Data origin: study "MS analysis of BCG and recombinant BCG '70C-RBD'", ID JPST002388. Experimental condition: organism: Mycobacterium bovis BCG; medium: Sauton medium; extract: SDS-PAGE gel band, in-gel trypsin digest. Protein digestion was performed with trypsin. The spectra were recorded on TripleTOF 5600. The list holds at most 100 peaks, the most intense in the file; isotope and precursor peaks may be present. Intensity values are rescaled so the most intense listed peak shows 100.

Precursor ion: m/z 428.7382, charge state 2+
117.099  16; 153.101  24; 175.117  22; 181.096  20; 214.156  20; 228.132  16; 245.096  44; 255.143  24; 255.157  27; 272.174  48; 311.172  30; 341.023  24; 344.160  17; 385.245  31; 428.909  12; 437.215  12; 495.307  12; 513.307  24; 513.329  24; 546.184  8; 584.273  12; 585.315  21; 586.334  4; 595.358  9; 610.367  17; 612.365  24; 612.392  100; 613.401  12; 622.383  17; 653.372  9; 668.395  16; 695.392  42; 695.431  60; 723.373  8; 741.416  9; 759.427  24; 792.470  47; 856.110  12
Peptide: PM[Oxidation]VQIPR (very strong)
PTMs: oxidation on M2 | Monoisotopic mass: 855.4637 Da | Error: -2.1 ppm | Intensity explained: 38% | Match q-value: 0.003 | Neutral mass: 855.462 Da | Peptide ends: one end was not made by the enzyme | Order not fixed by the main ion series: Q4-I5
Fragment annotation:
175.117 → y1
272.174 → y2
513.307 → y4
612.392 → y5
759.427 → y6
245.096 → b2
344.160 → b3
585.315 → b5
255.143 → y2-NH3
495.307 → y4-H2O
595.358 → y5-NH3